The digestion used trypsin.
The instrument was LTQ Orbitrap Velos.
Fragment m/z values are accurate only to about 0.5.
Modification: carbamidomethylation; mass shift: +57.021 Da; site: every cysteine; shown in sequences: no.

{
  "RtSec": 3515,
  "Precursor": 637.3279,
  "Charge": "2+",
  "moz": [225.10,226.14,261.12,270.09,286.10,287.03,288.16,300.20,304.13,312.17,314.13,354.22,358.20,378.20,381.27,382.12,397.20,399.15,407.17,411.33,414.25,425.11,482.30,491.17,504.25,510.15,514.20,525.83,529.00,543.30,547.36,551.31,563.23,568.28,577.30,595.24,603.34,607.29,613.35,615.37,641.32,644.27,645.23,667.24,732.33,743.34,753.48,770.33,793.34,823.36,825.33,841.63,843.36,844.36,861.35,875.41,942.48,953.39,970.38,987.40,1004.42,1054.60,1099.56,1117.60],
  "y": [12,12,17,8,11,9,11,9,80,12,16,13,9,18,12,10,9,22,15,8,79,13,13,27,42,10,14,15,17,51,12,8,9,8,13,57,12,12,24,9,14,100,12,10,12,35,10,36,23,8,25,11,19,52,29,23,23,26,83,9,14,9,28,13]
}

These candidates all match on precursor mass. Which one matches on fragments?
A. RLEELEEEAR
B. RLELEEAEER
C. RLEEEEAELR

Candidate B, RLELEEAEER. Looking at matched b and y ions, we get 9 for A, 13 for B and 7 for C.

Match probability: 99%
Identified fragments: 970.38 [b8] | 304.13 [y2] | 504.25 [y4] | 770.33 [b6] | 1099.56 [b9] | 953.39 [b8-NH3] | 613.35 [a5] | 942.48 [a8] | 875.41 [y7] | 399.15 [b3] | 1004.42 [y8] | 641.32 [b5] | 1117.60 [y9] | 381.27 [b3-H2O] | 286.10 [y2-H2O] | 987.40 [y8-NH3] | 823.36 [b7-H2O] | 270.09 [b2]